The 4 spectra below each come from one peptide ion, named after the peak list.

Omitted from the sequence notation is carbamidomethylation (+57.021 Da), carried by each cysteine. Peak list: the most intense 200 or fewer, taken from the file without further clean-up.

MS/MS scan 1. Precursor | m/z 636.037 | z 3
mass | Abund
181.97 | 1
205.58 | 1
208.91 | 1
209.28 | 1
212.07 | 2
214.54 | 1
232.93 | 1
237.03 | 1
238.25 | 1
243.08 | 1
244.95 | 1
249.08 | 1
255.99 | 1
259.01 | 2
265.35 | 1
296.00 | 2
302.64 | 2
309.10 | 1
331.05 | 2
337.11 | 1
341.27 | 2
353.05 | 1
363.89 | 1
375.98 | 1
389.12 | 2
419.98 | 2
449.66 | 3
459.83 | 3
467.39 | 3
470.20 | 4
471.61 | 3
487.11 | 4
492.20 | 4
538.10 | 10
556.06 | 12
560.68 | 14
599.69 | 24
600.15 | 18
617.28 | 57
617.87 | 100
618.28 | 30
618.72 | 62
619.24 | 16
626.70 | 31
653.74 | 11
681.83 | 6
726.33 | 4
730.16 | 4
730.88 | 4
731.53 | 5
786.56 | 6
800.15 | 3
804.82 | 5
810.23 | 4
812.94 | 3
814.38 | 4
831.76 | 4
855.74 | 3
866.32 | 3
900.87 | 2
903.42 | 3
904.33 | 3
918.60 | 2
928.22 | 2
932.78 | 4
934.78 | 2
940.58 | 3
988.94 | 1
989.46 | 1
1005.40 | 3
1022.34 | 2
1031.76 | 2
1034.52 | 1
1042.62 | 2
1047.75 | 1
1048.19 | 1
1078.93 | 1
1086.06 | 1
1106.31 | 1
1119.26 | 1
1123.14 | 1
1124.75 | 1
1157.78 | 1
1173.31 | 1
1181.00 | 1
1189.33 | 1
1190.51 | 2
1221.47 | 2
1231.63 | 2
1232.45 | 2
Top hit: GILYLLIFQQIGQMLR, 85%; else another sequence or form, 15%
Mods: none; Calculated monoisotopic mass: 1905.0910 Da; Intensity explained: 15%; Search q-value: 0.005; Source protein: Uncharacterized transporter YBR287W (YBR287W, P38355)
Annotation:
b8^2 467.39
y9^2 560.68
y10^2 617.28
b7 786.56
b14^2 810.23

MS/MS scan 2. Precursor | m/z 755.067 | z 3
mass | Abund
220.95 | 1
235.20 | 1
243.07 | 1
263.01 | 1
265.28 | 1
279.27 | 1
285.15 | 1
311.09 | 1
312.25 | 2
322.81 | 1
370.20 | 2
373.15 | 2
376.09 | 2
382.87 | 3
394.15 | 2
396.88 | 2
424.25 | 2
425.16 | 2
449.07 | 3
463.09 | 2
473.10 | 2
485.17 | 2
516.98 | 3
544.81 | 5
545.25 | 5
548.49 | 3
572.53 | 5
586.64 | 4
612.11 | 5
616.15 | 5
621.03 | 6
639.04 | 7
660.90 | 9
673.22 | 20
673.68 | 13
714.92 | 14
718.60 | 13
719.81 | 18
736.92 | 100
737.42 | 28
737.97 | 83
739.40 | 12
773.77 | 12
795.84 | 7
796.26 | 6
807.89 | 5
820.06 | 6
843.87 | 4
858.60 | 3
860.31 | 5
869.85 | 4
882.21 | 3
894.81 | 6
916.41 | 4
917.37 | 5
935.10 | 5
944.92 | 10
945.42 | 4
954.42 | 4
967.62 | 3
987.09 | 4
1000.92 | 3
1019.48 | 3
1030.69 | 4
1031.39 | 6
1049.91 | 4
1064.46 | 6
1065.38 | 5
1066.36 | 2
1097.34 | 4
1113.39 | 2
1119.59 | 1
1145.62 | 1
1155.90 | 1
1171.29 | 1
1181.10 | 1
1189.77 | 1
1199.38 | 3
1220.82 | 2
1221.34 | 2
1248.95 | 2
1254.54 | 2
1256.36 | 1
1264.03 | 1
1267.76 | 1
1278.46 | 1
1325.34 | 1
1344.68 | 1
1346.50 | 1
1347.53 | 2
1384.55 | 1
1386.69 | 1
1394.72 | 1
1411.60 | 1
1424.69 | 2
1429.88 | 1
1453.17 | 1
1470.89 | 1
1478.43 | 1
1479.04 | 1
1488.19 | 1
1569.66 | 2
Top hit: M[Oxidation]DLVDVLHFIFMLGALEVGK, 99%
Mods: oxidation on M1; Calculated monoisotopic mass: 2262.1792 Da; Intensity explained: 18%; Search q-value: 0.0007; Source protein: General transcription and DNA repair factor IIH subunit TFB2 (TFB2, Q02939)
Annotation:
b3 376.09
y5 545.25
y6 616.15
y7 673.22
b11^2 673.68
b12^2 739.40
b13^2 795.84
y16^2 894.81
b16^2 916.41
y9 917.37
y17^2 944.92
y18^2 1000.92
b18^2 1030.69
y10 1064.46
b10 1199.38

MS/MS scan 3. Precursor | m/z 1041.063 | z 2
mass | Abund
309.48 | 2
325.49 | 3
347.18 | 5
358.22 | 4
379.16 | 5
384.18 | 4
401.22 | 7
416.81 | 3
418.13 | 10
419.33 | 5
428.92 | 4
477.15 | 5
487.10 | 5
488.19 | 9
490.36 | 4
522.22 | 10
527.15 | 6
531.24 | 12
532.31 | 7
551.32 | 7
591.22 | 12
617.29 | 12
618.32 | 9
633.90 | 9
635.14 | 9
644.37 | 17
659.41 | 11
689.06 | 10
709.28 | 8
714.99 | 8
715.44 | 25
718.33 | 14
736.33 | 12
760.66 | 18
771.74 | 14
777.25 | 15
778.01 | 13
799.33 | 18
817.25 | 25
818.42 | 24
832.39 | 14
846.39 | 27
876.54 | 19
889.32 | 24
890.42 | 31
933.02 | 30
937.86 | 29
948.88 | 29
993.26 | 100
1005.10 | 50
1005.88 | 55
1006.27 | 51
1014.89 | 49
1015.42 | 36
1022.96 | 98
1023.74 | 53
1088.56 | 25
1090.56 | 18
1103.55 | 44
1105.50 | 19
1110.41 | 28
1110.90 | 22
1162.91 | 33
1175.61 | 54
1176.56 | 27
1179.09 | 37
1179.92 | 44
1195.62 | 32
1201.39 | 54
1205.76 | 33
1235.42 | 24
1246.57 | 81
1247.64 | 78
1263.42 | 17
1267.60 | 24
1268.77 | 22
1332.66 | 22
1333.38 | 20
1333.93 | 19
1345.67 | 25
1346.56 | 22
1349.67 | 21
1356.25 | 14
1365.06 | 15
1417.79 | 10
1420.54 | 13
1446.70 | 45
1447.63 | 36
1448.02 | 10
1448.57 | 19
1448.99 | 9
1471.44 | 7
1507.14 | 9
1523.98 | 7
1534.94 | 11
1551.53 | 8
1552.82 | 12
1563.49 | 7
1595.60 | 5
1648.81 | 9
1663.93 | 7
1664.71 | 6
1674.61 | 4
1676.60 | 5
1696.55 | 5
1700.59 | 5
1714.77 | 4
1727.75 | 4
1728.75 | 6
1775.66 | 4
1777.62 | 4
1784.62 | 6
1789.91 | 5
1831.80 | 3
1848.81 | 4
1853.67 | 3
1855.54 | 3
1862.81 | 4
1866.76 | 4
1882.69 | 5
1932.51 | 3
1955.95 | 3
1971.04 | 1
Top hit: TTGFDITVASELMAILALSK, 99%
Mods: none; Calculated monoisotopic mass: 2080.1126 Da; Intensity explained: 31%; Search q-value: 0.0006; Source protein: C-1-tetrahydrofolate synthase, mitochondrial (MIS1, P09440)
Annotation:
y3 347.18
a4 379.16
y4-NH3 401.22
y4 418.13
b5 522.22
y5 531.24
b6-H2O 617.29
y6 644.37
y7 715.44
b7-H2O 718.33
b7 736.33
b8-H2O 817.25
y8 846.39
b10 993.26
y10 1088.56
y11 1175.61
y11 13C 1176.56
b12 1235.42
y12 1246.57
y12 13C 1247.64
y13 1345.67
y13 13C 1346.56
y14 1446.70
y14 13C 1447.63
b16 1663.93

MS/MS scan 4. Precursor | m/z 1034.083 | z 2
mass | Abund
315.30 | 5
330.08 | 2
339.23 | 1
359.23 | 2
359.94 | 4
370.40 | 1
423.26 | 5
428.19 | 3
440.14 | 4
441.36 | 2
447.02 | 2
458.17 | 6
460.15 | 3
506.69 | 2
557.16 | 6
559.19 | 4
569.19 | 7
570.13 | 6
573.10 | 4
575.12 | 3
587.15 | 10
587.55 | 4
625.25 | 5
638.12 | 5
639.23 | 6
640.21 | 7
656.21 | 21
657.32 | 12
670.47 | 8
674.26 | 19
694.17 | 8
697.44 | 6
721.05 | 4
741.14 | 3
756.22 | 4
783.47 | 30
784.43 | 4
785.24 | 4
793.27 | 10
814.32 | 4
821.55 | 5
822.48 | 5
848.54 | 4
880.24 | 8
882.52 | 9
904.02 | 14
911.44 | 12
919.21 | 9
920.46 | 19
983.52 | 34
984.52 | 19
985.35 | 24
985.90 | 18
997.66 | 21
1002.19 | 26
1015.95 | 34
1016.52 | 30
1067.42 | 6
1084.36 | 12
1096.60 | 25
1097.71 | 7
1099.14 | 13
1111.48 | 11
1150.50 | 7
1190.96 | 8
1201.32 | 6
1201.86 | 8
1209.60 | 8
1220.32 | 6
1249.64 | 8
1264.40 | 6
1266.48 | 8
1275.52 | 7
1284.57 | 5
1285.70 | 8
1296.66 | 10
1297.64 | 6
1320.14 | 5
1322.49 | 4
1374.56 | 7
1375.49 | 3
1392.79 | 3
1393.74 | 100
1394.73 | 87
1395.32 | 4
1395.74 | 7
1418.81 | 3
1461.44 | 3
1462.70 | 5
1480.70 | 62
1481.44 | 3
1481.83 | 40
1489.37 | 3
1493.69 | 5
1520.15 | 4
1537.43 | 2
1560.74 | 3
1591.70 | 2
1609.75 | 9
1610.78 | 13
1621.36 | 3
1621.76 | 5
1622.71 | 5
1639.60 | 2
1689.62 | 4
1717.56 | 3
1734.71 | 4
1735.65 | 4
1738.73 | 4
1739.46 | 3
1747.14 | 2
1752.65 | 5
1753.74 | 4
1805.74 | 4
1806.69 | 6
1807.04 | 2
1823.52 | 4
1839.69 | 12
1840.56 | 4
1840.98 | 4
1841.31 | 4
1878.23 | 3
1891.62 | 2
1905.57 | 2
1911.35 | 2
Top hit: QVTEESPSLLTVIIEIAPK, 99%
Mods: none; Calculated monoisotopic mass: 2066.1511 Da; Intensity explained: 52%; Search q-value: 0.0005; Source protein: General transcription and DNA repair factor IIH subunit TFB4 (TFB4, Q12004)
Annotation:
y4 428.19
b4-H2O 440.14
b4 458.17
y5 557.16
a5 559.19
b5-H2O 569.19
b5 587.15
b6-H2O 656.21
y6 670.47
b6 674.26
y13^2 697.44
y7 783.47
y7 13C 784.43
y8 882.52
y17-H2O^2 911.44
y17^2 920.46
y9 983.52
y9 13C 984.52
b10-NH3 1067.42
b10 1084.36
y10 1096.60
y10 13C 1097.71
y11 1209.60
b12-H2O 1266.48
b12 1284.57
y12 1296.66
y12 13C 1297.64
y13 1393.74
y13 13C 1394.73
y14-H2O 1462.70
y14 1480.70
b14-NH3 1493.69
y15 1609.75
b15-H2O 1621.76
b16-H2O 1734.71
b16-H2O 13C 1735.65
y16 1738.73
b17-H2O 1805.74
y17 1839.69
y17 13C 1840.56

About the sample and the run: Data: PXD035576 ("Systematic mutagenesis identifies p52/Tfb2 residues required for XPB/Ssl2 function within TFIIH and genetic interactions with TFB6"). Sample origin: Saccharomyces cerevisiae. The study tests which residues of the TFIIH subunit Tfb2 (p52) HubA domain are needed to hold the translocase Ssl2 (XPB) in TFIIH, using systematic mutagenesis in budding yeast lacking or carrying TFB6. Proteolysis was carried out with trypsin. Recorded on Orbitrap Eclipse. The fragment scans are low resolution (about ±0.5 m/z).